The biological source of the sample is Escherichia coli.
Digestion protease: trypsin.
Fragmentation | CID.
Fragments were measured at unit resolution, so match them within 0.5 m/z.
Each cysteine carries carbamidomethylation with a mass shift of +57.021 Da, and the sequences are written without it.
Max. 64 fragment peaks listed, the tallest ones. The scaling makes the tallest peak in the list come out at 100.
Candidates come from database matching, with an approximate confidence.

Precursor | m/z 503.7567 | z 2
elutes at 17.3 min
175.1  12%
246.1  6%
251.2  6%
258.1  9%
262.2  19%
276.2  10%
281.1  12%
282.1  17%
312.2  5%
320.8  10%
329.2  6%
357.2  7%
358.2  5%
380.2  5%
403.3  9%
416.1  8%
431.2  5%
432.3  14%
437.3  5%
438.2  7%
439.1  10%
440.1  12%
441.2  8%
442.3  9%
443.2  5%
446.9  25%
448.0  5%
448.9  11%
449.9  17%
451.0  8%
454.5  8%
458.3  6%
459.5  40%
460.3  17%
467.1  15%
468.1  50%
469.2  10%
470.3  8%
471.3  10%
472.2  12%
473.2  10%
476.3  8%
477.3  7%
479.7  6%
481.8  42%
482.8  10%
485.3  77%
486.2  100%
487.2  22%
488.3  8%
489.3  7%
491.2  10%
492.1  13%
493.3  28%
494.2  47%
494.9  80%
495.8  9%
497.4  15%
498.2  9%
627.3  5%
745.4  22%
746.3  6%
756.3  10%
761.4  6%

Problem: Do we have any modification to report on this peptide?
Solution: Negative.

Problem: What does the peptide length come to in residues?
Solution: Its length is 8 residues.

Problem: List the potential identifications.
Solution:
1. LHEHIDSR: fairly high

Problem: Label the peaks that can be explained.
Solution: {"y1": 175.1, "b2": 251.2, "y2": 262.2, "b3": 380.2, "y4-H2O": 472.2, "parent-H2O(2+)": 494.9, "y5": 627.3, "b6": 745.4, "b6 M+1": 746.3, "y6": 756.3}